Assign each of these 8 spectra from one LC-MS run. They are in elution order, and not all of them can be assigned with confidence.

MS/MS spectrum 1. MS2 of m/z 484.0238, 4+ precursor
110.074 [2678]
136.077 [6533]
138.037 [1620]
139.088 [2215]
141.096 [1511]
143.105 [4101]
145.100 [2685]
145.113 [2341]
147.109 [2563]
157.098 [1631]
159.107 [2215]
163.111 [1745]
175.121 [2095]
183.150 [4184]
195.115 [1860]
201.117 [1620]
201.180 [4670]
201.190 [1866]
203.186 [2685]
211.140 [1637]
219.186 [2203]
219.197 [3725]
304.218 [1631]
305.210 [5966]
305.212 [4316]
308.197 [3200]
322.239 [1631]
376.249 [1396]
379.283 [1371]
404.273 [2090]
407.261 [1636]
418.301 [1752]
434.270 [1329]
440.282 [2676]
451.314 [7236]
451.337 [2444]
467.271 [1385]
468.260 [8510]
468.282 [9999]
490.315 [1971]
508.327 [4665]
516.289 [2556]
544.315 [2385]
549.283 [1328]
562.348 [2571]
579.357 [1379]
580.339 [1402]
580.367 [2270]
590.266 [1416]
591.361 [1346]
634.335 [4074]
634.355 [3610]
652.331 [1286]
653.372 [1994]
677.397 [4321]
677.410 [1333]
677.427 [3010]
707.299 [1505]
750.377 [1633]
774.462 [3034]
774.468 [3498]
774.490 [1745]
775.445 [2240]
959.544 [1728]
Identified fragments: 451.314 y1+ +K(itraq8); 580.367 y2+ +E; 677.410 y3+ +P; 774.468 y4+ +P; 468.282 b1+ +(itraq8)-Y; 959.544 b6+; 562.348 y2-H2O+; 634.355 b3-H2O+; 440.282 a1+; 308.197 PPL internal; 136.077 imm Y; 305.212 intact tag
Proposed sequence: (itraq8)-YPSPPLVTPPEK(itraq8)
Match probability: 0.99
Next best: -
Bonds covered: 6 of 11

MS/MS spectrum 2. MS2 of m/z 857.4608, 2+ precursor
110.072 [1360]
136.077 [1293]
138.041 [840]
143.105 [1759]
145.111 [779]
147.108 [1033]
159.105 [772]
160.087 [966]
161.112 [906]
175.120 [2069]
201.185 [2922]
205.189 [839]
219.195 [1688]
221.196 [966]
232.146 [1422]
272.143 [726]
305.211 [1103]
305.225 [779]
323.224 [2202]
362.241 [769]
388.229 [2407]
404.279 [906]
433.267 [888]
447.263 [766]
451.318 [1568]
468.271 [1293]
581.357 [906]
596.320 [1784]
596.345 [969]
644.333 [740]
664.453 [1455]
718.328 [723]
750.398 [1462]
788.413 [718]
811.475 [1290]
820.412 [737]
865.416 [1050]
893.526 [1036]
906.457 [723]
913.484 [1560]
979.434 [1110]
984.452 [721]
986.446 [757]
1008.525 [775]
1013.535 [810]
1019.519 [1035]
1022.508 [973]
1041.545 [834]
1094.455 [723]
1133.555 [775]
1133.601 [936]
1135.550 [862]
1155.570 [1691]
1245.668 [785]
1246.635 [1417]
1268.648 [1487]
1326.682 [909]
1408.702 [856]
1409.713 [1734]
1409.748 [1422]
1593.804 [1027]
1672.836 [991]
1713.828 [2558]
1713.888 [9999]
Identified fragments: 175.120 y1+ +R; 388.229 y3+ +VN; 1133.555 y10+; 1246.635 y11+ +I; 468.271 b1+ +(itraq8)-Y; 581.357 b2+ +I; 1326.682 b9+; 136.077 imm Y; 305.211 intact tag
Proposed sequence: (itraq8)-YIIETGMVDVNR
Match probability: 0.90
Next best: -
Bonds covered: 4 of 11

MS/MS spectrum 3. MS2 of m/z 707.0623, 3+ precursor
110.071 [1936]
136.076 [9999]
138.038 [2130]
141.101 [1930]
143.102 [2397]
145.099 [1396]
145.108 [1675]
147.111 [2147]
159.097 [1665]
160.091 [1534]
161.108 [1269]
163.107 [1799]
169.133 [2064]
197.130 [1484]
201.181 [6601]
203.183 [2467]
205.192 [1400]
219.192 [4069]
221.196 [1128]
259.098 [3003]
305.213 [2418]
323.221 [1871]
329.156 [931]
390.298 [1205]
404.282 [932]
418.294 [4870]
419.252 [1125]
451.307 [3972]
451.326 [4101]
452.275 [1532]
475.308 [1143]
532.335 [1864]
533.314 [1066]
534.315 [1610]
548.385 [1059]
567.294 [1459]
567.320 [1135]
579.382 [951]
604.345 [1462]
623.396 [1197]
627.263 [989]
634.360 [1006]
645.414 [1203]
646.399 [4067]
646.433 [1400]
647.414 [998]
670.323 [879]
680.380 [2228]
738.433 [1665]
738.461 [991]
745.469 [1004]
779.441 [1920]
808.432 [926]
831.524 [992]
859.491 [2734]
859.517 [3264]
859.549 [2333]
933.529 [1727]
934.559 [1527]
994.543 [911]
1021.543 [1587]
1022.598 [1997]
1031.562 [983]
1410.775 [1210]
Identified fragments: 451.326 y1+ +K(itraq8); 623.396 y3+ +TA; 738.433 y4+ +D; 419.252 y5++ +V; 934.559 y6+ +P; 418.294 b1+ +(itraq8)-I; 646.399 b3+ +ID; 745.469 b4+ +V; 859.517 b5+ +N; 1022.598 b6+ +Y; 390.298 a1+; 831.524 a5+; 136.076 imm Y; 305.213 intact tag
Proposed sequence: (itraq8)-IIDVNYYPVDTAK(itraq8)
Match probability: 0.99
Next best: -
Bonds covered: 10 of 12

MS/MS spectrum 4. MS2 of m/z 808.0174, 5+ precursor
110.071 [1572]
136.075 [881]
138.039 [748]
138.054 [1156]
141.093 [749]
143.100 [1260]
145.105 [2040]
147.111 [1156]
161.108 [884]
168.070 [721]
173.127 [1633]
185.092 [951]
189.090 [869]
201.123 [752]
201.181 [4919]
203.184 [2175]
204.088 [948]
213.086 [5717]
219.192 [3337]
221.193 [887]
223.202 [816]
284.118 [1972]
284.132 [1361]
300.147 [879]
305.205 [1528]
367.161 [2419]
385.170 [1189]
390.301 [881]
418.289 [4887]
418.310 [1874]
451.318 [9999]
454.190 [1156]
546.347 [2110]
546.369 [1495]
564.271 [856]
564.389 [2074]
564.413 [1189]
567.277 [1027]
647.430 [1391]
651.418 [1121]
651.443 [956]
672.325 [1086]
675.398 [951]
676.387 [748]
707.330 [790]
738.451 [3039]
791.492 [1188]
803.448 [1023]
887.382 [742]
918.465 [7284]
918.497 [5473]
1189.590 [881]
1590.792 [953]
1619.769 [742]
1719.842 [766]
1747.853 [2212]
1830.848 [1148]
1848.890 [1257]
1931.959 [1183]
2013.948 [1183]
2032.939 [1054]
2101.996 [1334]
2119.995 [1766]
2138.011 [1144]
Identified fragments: 451.318 y1+ +K(itraq8); 564.413 y2+ +I; 651.443 y3+ +S; 418.289 b1+ +(itraq8)-L; 546.347 b2+ +Q; 675.398 b3+ +E; 803.448 b4+ +Q; 918.497 b5+ +D; 1747.853 b12+; 1848.890 b13+ +T; 2138.011 b16+ +TTS; 791.492 y5-H2O+; 1931.959 b14-H2O+; 2119.995 b16-H2O+; 1189.590 b19-NH3++; 390.301 a1+; 385.170 TPDA internal; 110.071 imm H
Proposed sequence: (itraq8)-LQEQDPLSHEHETTTSLGSFTPDATSIASSIK(itraq8)
Match probability: 0.90
Next best: -
Bonds covered: 11 of 31

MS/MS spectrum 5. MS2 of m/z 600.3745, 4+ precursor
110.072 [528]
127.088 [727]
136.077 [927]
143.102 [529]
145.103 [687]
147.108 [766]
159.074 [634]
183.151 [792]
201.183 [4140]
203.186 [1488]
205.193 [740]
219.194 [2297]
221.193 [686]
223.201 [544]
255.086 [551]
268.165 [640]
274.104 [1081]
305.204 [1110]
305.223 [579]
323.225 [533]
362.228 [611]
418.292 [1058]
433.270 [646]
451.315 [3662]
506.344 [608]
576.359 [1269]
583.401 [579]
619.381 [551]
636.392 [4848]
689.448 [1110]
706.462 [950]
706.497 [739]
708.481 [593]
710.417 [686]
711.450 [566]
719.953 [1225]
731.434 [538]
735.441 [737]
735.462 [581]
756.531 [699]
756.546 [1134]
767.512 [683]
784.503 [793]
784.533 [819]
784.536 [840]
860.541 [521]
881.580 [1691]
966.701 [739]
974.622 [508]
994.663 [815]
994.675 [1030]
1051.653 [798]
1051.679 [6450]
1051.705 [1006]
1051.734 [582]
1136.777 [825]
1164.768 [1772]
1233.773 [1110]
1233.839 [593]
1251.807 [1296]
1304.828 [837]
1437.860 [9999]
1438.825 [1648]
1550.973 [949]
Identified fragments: 451.315 y1+ +K(itraq8); 636.392 y3+ +GQ; 735.462 y4+ +V; 418.292 b1+ +(itraq8)-L; 784.533 b4+ +RPI; 881.580 b5+ +P; 994.675 b6+ +I; 1051.705 b7+ +G; 1164.768 b8+ +I; 1251.807 b9+ +S; 1437.860 b11+ +AD; 1550.973 b12+ +L; 619.381 y3-NH3+; 767.512 b4-NH3+; 1233.773 b9-H2O+; 1304.828 b10-H2O+; 710.417 b11-H2O++; 756.531 a4+; 1136.777 a8+; 268.165 PIG internal
Proposed sequence: (itraq8)-LRPIPIGISADLLVGQK(itraq8)
Match probability: 0.99
Next best: -
Bonds covered: 12 of 16

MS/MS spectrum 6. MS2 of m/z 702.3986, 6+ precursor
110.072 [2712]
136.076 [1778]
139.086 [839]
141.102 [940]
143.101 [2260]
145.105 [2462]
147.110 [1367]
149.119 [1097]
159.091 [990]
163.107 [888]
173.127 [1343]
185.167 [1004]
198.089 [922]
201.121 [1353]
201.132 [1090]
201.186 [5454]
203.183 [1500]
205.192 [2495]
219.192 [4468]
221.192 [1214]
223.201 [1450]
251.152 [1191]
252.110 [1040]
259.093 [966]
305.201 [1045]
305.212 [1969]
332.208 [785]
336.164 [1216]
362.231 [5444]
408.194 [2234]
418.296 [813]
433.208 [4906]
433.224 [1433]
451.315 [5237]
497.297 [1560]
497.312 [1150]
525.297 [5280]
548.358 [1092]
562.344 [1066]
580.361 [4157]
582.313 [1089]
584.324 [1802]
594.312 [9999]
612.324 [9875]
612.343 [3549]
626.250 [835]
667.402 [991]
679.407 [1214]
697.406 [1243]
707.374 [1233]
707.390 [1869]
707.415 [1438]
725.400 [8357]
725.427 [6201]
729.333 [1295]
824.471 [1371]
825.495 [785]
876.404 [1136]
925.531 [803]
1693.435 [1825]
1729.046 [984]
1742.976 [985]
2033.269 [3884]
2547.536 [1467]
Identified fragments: 451.315 y1+ +K(itraq8); 580.361 y2+ +E; 2033.269 y13+; 1693.435 y25++; 1742.976 y26++ +V; 362.231 b1+ +(itraq8)-G; 525.297 b2+ +Y; 612.324 b3+ +S; 725.427 b4+ +L; 824.471 b5+ +V; 925.531 b6+ +T; 562.344 y2-H2O+; 825.495 y10-NH3++; 594.312 b3-H2O+; 707.415 b4-H2O+; 497.297 a2+; 584.324 a3+; 173.127 SL-CO internal; 201.121 SL internal; 110.072 imm H; 136.076 imm Y; 159.091 imm W; 305.212 intact tag
Proposed sequence: (itraq8)-GYSLVTSGTENHLVLWDLRPLGLTGNK(itraq8)VEK(itraq8)
Match probability: 0.90
Next best: -
Bonds covered: 9 of 29

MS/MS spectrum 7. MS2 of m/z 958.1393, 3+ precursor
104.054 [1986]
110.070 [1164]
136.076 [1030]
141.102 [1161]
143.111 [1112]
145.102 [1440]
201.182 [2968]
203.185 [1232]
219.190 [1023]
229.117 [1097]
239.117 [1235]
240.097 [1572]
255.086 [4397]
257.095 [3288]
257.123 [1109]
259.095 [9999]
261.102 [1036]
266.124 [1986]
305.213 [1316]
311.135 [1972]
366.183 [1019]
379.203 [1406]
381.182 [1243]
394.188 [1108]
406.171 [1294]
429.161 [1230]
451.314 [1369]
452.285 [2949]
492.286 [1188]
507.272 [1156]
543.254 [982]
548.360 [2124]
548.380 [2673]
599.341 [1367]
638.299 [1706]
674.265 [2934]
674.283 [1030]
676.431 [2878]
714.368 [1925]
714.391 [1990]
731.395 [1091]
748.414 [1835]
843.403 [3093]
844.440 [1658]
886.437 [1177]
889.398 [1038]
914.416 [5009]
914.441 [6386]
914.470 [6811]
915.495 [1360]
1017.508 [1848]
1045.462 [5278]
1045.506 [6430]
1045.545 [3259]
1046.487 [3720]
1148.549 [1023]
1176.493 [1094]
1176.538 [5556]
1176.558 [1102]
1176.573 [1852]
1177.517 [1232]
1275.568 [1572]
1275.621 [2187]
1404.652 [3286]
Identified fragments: 674.283 y5+; 394.188 y6++ +L; 886.437 y7+ +V; 914.441 y16++; 452.285 b1+ +(itraq8)-F; 599.341 b2+ +F; 714.368 b3+ +D; 843.403 b4+ +E; 914.470 b5+ +A; 1045.506 b6+ +M; 1176.538 b7+ +M; 1275.621 b8+ +V; 1404.652 b9+ +E; 1017.508 a6+; 1148.549 a7+; 507.272 LHQQ internal; 104.054 imm M; 110.070 imm H; 305.213 intact tag
Proposed sequence: (itraq8)-FFDEAMMVELAQQAAVLHQQMM
Match probability: 0.99
Next best: -
Bonds covered: 12 of 21

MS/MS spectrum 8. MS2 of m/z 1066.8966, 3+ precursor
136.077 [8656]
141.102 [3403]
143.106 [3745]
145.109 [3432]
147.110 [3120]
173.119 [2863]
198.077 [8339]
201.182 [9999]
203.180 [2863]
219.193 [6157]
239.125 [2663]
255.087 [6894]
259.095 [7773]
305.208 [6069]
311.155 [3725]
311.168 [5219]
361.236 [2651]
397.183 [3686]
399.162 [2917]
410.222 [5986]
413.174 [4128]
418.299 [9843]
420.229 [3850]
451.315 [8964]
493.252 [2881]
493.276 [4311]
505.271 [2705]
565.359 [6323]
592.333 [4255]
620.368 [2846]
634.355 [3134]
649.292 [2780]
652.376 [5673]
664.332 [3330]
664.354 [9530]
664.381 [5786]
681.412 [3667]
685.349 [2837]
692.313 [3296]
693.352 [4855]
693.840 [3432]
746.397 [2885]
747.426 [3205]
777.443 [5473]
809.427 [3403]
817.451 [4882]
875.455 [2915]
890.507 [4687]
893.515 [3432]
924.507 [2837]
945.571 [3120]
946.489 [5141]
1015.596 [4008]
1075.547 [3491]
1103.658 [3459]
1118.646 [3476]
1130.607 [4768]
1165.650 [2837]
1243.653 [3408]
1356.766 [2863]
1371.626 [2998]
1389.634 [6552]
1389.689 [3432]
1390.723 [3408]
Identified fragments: 875.455 y8+; 946.489 y9+ +A; 1075.547 y10+ +E; 1389.634 y13+ +GEQ; 1371.626 y13-H2O+; 136.077 imm Y
Proposed sequence: (itraq8)-EAQLAQYNYILVVGEQEAETGQVSVR
Match probability: 0.60
Next best: (itraq8)-LGMDFADYYK(itraq8)SSSLYQRNK(itraq8), 0.10
More than one peptide fits the precursor and some of the fragments.

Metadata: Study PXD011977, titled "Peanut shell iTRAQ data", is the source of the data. Biological source: Arachis hypogaea. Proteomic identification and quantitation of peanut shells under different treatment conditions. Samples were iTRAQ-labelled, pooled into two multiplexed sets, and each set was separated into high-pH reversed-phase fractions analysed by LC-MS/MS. Conditions of this sample: run type: fraction series; material: shell; extract: high-pH reversed-phase peptide fraction; itraq channels: mixed treatment conditions. Digestion of the proteins employed trypsin. Source instrument: TripleTOF 5600.